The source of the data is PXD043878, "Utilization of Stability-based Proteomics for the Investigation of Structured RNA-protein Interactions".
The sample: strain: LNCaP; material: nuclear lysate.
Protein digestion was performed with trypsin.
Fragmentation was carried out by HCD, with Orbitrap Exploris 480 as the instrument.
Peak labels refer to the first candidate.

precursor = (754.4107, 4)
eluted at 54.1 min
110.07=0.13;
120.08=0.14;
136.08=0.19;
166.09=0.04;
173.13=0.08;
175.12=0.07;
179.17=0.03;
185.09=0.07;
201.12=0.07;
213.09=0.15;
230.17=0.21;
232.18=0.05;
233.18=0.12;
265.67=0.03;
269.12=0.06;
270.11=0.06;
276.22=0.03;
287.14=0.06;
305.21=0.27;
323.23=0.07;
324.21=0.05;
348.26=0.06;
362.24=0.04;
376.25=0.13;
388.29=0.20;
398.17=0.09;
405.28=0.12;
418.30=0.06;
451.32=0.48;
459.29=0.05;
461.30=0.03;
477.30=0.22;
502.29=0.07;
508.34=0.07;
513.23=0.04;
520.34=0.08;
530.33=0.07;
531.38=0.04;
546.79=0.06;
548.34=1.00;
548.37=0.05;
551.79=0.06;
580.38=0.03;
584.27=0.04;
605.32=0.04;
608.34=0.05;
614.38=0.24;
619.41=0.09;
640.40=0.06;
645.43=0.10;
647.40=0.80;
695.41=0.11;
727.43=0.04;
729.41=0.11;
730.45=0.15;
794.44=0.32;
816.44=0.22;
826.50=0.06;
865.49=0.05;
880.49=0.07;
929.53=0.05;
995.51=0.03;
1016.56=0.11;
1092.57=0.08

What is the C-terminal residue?
It is lysine (K).

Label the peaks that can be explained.
y1 451.32; y2 614.38; y3 729.41; y4 816.44; y5 929.53; y6 1016.56; b1 376.25; b2 477.30; b3 548.34; b4 647.40; b5 794.44; b2-H2O 459.29; b3-H2O 530.33; b5-CH4SO 730.45; a1 348.26; a3 520.34; a4 619.41; int IS-CO 173.13; int PD-CO 185.09; int IS 201.12; int PD 213.09; int PDG 270.11; int PDGQ 398.17; int FK(+304.21) 580.38; int FK(+304.21)D 695.41; imm. F 120.08; imm. Y 136.08; intact tag 305.21

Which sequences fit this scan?
- (+304.21)-ATAVM(+15.99)PDGQFK(+304.21)DISLSDYK(+304.21) (near certain, 99%)

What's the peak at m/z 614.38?
The ion y2 accounts for m/z 614.38: the last 2 residues (YK), charge 1+.

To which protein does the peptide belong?
Peroxiredoxin-1 (PRDX1, Q06830), residues 17 to 35.

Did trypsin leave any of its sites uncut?
The peptide has 1, after K11.

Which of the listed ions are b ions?
b1, b2, b3, b4 and b5.